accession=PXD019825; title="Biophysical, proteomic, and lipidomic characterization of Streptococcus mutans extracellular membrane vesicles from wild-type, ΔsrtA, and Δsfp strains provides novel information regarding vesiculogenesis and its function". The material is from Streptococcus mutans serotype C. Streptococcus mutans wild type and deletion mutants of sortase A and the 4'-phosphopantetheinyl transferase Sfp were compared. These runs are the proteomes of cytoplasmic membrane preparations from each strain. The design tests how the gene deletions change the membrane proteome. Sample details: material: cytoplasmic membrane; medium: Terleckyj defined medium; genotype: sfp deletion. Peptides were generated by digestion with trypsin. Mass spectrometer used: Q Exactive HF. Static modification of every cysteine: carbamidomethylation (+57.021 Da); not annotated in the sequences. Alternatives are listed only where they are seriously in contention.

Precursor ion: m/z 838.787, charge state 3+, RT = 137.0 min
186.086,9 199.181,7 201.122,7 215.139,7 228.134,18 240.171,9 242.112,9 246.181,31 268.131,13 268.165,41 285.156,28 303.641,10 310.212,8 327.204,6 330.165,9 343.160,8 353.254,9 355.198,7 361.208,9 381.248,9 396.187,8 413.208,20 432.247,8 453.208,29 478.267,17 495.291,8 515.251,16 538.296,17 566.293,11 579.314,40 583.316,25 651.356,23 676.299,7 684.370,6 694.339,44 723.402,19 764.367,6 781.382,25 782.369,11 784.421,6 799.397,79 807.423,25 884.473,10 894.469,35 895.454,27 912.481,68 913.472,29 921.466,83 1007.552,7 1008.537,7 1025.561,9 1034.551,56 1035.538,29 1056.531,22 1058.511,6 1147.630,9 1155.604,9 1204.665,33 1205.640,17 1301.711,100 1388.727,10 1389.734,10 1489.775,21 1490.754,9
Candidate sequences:
1. QGVQGITDLITSPGLINLDFADVK, probability 0.99
PTMs: none | Formula: C112H184N28O37 | Calculated mass: 2513.3377 Da | Backbone bonds with an ion: 20 of 23 | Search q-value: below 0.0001
Identified fragments: 186.086 b2 | 215.139 int(IT) | 228.134 int(VQ) | 242.112 int(SPG) | 246.181 y2 | 268.131 b3-NH3 | 268.165 int(PGL) | 285.156 b3 | 330.165 int(ITD) | 343.160 int(NLD) | 355.198 int(SPGL) | 361.208 y3 | 381.248 int(PGLI) | 396.187 b4-NH3 | 413.208 b4 | 432.247 y4 | 453.208 b5-NH3 | 495.291 int(PGLIN) | 566.293 b6-NH3 | 579.314 y5 | 583.316 b6 | 651.356 y12^2+ | 684.370 b7 | 694.339 y6 | 781.382 b8-H2O | 782.369 b8-NH3 | 799.397 b8 | 807.423 y7 | 894.469 b9-H2O | 895.454 b9-NH3 | 912.481 b9 | 921.466 y8 | 1007.552 b10-H2O | 1008.537 b10-NH3 | 1025.561 b10 | 1034.551 y9 | 1147.630 y10 | 1204.665 y11 | 1301.711 y12 | 1388.727 y13 | 1389.734 y13 isotope | 1489.775 y14